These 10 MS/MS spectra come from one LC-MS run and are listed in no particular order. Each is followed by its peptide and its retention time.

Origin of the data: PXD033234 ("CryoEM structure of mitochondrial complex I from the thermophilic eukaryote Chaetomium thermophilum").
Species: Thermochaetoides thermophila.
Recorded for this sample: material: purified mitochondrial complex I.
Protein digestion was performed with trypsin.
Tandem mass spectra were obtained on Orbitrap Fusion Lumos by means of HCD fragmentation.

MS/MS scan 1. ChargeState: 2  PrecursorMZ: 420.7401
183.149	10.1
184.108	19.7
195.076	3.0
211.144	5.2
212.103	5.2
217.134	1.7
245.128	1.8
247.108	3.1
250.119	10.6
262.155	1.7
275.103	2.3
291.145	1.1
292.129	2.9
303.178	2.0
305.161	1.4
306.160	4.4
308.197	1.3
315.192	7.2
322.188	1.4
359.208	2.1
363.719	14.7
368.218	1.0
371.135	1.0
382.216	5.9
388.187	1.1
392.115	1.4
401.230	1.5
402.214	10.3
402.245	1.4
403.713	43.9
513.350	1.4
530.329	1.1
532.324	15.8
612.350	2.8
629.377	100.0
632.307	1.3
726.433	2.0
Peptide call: NPPLPFR (high)
Annotation:
183.15: internal PL-CO
184.11: a2
195.08: b2-NH3
211.14: internal PL
212.10: b2
217.13: internal PF-CO
245.13: internal PF
291.15: b3-H2O
292.13: b3-NH3
305.16: y2-NH3
308.20: internal PPL
315.19: y5++
322.19: y2
363.72: y6++
401.23: y3-H2O
402.21: y3-NH3
532.32: y4
612.35: y5-NH3
629.38: y5
726.43: y6
Eluted at 35.0 min

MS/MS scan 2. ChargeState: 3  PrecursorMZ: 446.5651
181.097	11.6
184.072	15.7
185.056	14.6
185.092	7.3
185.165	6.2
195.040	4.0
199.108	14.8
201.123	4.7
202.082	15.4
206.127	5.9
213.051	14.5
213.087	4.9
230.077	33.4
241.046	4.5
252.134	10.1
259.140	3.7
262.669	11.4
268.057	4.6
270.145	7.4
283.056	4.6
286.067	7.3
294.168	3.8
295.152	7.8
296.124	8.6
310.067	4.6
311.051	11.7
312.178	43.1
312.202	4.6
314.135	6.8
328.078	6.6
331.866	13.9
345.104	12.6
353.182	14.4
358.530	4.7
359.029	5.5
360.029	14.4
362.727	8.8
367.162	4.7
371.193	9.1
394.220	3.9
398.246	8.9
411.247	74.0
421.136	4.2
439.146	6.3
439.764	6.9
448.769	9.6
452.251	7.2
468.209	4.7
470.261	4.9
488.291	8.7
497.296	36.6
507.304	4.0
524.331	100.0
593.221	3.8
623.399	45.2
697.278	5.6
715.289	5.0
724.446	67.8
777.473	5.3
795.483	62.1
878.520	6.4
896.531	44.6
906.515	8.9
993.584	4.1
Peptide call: NDDPTATVLVHR (high)
Annotation:
181.10: internal PT-H2O
185.09: internal DP-CO
199.11: internal PT
201.12: internal TV
202.08: a2
206.13: y3++
213.05: b2-NH3
213.09: internal DP
230.08: b2
252.13: internal PTA-H2O
262.67: y4++
270.15: internal PTA
294.17: y2-H2O
295.15: y2-NH3
296.12: internal DPT-H2O
312.18: y2
312.20: y5++
314.14: internal DPT
328.08: b3-NH3
331.87: y9+++
345.10: b3
362.73: y6++
371.19: internal PTAT
394.22: y3-NH3
398.25: y7++
411.25: y3
439.76: y8-H2O++
448.77: y8++
470.26: internal PTATV
488.29: y9-H2O++
497.30: y9++
507.30: y4-NH3
524.33: y4
623.40: y5
697.28: b7-H2O
715.29: b7
724.45: y6
777.47: y7-H2O
795.48: y7
878.52: y8-H2O
896.53: y8
993.58: y9
Eluted at 29.7 min

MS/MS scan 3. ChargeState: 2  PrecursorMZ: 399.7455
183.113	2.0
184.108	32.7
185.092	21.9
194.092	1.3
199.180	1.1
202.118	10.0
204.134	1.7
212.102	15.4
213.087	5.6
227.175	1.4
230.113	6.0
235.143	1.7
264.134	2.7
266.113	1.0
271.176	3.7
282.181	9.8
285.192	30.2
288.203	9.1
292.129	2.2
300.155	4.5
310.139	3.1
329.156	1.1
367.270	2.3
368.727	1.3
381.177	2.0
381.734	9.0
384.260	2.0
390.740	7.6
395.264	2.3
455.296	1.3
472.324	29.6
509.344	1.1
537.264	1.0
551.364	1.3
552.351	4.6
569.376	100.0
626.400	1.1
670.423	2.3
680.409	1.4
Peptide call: QTPALIR (high)
Annotation:
199.18: internal LI-CO
202.12: a2
212.10: b2-H2O
213.09: b2-NH3
227.18: internal LI
230.11: b2
271.18: y2-NH3
282.18: internal PAL
285.19: y5++
288.20: y2
310.14: b3-NH3
381.18: b4-NH3
384.26: y3-NH3
390.74: p-H2O++
395.26: internal PALI
455.30: y4-NH3
472.32: y4
552.35: y5-NH3
569.38: y5
670.42: y6
Eluted at 28.6 min

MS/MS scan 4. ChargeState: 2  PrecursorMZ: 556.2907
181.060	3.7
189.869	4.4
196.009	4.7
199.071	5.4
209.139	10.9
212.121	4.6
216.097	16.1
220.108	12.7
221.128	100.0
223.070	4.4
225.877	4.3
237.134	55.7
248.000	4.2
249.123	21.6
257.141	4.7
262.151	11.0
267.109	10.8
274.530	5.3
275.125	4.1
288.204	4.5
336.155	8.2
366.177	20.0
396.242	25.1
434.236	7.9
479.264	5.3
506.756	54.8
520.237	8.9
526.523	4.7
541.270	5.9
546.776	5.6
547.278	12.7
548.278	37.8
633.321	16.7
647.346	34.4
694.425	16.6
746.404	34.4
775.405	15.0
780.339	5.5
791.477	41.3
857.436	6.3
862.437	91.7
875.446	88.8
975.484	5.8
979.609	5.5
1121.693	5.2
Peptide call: VHELIEESR (high)
Annotation:
209.14: a2
237.13: b2
262.15: y2
366.18: b3
479.26: b4
506.76: y8++
520.24: y4
633.32: y5
746.40: y6
857.44: y7-H2O
875.45: y7
Likely co-fragmented peptide: TFSQVNTTGR [z=2] - b2 249.12, b3 336.16, y4 434.24, y5 548.28, y6 647.35, y7 775.41, y8 862.44
Eluted at 24.8 min

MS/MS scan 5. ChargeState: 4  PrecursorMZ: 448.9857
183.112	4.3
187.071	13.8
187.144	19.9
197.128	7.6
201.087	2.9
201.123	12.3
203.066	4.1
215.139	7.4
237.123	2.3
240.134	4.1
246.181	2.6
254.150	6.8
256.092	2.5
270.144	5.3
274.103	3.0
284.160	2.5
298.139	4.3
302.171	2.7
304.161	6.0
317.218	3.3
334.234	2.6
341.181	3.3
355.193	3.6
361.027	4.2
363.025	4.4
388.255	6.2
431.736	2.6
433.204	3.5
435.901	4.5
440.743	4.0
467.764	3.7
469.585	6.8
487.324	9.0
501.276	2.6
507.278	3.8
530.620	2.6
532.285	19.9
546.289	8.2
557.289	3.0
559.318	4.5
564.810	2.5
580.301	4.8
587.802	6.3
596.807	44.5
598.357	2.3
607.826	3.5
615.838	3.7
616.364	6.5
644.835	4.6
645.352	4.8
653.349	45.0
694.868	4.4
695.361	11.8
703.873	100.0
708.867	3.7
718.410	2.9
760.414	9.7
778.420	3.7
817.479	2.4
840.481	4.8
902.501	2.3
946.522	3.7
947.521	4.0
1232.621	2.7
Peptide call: ADSLTLEERQAFKER (high)
Annotation:
183.11: internal SL-H2O
187.07: b2
187.14: internal LT-CO
197.13: internal LT-H2O
201.12: internal SL
203.07: internal DS
215.14: internal LT
256.09: b3-H2O
274.10: b3
284.16: internal SLT-H2O
302.17: internal SLT
304.16: y2
355.19: y8+++
435.90: y10+++
467.76: y7++
469.59: y11+++
507.28: y12+++
532.29: y8++
587.80: y9-H2O++
596.81: y9++
644.84: y10-NH3++
653.35: y10++
694.87: y11-H2O++
695.36: y11-NH3++
703.87: y11++
760.41: y12++
778.42: y6
Eluted at 29.3 min

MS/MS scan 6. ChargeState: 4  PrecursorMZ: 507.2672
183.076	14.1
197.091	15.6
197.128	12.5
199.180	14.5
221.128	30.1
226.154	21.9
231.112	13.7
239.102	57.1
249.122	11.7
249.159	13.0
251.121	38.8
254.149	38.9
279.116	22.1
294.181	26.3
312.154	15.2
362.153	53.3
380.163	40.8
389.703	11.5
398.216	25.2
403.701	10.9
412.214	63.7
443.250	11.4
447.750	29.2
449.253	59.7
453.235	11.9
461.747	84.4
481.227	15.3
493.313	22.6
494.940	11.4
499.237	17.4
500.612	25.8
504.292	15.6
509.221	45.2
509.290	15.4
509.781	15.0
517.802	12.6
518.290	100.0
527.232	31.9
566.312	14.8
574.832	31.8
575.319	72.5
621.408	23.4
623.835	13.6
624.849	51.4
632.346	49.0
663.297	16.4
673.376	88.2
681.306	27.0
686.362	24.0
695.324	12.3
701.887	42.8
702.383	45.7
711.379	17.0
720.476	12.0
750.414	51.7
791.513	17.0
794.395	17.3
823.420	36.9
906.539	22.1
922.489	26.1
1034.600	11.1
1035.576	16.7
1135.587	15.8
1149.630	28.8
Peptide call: MFTFPGPVDQDAVKAKFK (high)
Annotation:
197.13: internal PV
221.13: internal FT-CO
231.11: internal FT-H2O
249.12: internal FT
251.12: a2
254.15: internal GPV
279.12: b2
294.18: y2
312.15: internal PVD
362.15: b3-H2O
380.16: b3
449.25: y12+++
493.31: y4
499.24: a4
500.61: y14+++
509.22: b4-H2O
509.29: y9-NH3++
517.80: y9++
527.23: b4
566.31: y10-H2O++
575.32: y10++
621.41: y5
624.85: y11++
632.35: y17+++
663.30: b6-H2O
673.38: y12++
681.31: b6
701.89: y13++
702.38: y13++ isotope
720.48: y6
750.41: y14++
791.51: y7
906.54: y8
1034.60: y9
1149.63: y10
Eluted at 39.1 min

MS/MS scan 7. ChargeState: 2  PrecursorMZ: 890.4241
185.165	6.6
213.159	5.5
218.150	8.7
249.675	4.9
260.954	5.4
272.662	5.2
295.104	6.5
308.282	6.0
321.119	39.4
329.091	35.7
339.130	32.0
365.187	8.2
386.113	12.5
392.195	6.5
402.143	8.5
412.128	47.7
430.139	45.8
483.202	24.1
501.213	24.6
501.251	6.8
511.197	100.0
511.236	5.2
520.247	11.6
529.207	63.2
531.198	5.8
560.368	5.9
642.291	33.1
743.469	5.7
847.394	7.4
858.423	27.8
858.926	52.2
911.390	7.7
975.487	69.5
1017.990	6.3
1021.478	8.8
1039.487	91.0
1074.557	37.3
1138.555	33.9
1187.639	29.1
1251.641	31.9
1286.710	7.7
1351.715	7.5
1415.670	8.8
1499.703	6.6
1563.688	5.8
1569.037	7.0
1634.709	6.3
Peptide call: [Gln->pyro-Glu]-QGC[Carbamidomethyl]TVIVPYREEM[Oxidation]AK (high)
Annotation:
185.17: internal VI-CO
213.16: internal VI
218.15: y2
329.09: b3
365.19: y3
402.14: a4
412.13: b4-H2O
430.14: b4
501.21: a5
511.20: b5-H2O
520.25: y8++
529.21: b5
642.29: b6
858.42: p-CH4SO++
858.93: p-CH4SO++ isotope
975.49: y8-CH4SO
1021.48: y8-H2O
1039.49: y8
1074.56: y9-CH4SO
1138.56: y9
1187.64: y10-CH4SO
1251.64: y10
1286.71: y11-CH4SO
1415.67: b12
Eluted at 34.6 min

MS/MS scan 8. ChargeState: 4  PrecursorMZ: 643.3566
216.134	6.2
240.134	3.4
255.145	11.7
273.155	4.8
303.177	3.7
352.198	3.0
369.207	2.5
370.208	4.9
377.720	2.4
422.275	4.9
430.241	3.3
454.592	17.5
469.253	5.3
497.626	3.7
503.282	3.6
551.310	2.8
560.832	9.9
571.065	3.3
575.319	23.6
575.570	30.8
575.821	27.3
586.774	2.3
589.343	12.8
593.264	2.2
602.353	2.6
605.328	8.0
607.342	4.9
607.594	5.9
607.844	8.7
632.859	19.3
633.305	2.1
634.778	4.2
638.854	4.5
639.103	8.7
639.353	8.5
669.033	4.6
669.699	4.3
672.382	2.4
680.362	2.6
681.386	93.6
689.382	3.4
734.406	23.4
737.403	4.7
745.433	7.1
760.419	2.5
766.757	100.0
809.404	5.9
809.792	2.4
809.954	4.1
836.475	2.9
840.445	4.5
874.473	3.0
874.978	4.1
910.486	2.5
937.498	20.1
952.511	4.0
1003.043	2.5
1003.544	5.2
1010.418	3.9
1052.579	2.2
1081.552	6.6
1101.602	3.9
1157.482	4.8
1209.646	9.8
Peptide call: GSKPPVKEEEKPSGPAVVPARPASR (high)
Annotation:
216.13: internal SK
255.15: b3-H2O
273.16: b3
352.20: b4-H2O
369.21: y7-NH3++
370.21: b4
377.72: y7++
422.28: internal KPPV
430.24: y4
454.59: y14+++
560.83: y11++
575.32: y22++++
575.57: y22++++ isotope
575.82: y22++++ 2nd isotope
589.34: y12++
605.33: b11++
607.34: y23++++
607.59: y23++++ isotope
607.84: y23++++ 2nd isotope
632.86: y13++
638.85: p-H2O++++
639.10: p-NH3++++
639.35: p-NH3++++ isotope
669.03: y19+++
672.38: y14-H2O++
680.36: internal PPVKEE
681.39: y14++
734.41: y21+++
737.40: y7-NH3
745.43: y15++
766.76: y22+++
809.95: y16++
836.48: y8-NH3
874.47: y17++
874.98: y17++ isotope
952.51: b9
1003.04: y19++
1003.54: y19++ isotope
1052.58: y20++
1081.55: b10
1209.65: b11
Eluted at 23.5 min

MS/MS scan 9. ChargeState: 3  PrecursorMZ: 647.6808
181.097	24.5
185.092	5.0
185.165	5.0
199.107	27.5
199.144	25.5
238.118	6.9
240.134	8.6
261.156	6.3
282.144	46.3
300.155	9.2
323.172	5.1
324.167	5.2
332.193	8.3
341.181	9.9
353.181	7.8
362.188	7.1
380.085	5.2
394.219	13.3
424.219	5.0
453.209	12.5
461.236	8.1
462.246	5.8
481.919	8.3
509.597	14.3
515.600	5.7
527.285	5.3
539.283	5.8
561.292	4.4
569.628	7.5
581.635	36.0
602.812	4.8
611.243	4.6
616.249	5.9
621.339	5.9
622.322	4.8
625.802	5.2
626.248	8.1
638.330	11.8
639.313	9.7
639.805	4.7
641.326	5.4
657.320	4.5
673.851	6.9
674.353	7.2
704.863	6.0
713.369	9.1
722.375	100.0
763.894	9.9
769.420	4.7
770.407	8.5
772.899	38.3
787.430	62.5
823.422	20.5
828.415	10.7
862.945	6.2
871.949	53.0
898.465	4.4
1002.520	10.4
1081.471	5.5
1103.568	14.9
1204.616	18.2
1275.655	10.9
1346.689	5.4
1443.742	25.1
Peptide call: VVPTTPAATTSQPTKEANK (high)
Annotation:
181.10: internal PT-H2O
199.11: internal PT
199.14: b2
240.13: internal PAA
261.16: y2
282.14: internal PTT-H2O
300.16: internal PTT
332.19: y3
341.18: internal TPAA
394.22: y7++
461.24: y4
527.29: internal PTKEA
539.28: internal PTTPAA
581.64: y17+++
602.81: y11++
638.33: y12++
641.33: internal PTKEAN
673.85: y13++
674.35: y13++ isotope
713.37: y14-H2O++
722.38: y14++
763.89: y15-H2O++
769.42: y7-H2O
770.41: y7-NH3
772.90: y15++
787.43: y7
823.42: y16++
862.95: y17-H2O++
871.95: y17++
898.47: y8-NH3
1002.52: y9
1103.57: y10
1204.62: y11
1275.66: y12
1346.69: y13
1443.74: y14
Eluted at 24.6 min

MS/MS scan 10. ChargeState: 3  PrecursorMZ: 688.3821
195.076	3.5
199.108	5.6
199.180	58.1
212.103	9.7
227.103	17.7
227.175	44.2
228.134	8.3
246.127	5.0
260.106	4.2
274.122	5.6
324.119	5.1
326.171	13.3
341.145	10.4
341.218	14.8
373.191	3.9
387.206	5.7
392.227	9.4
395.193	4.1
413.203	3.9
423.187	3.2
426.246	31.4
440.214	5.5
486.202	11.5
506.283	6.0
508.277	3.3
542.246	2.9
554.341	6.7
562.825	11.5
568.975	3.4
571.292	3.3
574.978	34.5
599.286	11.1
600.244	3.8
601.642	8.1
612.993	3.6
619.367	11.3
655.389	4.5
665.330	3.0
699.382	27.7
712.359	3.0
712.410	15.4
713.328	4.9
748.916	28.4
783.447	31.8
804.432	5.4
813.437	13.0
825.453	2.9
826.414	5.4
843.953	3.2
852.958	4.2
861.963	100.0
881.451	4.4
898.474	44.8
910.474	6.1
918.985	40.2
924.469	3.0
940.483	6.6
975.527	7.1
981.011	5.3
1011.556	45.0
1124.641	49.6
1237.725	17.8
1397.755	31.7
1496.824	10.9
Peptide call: ILNPEVC[Carbamidomethyl]ILLDAGTKPGPR (high)
Annotation:
199.11: internal PE-CO
199.18: a2
212.10: internal NP
227.10: internal PE
227.18: b2
228.13: internal LN
246.13: internal C[Carbamidomethyl]I-CO
260.11: internal VC[Carbamidomethyl]
274.12: internal C[Carbamidomethyl]I
326.17: internal PEV
341.15: internal NPE
341.22: b3
373.19: internal VC[Carbamidomethyl]I
387.21: internal C[Carbamidomethyl]IL
392.23: y8++
426.25: y4
440.21: internal NPEV
486.20: internal PEVC[Carbamidomethyl]
506.28: y10++
554.34: y5
562.83: y11++
574.98: y16+++
599.29: internal PEVC[Carbamidomethyl]I
612.99: y17+++
619.37: y12++
655.39: y6
699.38: y13++
712.41: y7
748.92: y14++
783.45: y8
804.43: y15-H2O++
813.44: y15++
826.41: b7
852.96: y16-H2O++
861.96: y16++
881.45: y9-NH3
898.47: y9
910.47: y17-NH3++
918.99: y17++
975.53: y18++
1011.56: y10
1124.64: y11
1237.73: y12
1397.76: y13
1496.82: y14
Eluted at 43.6 min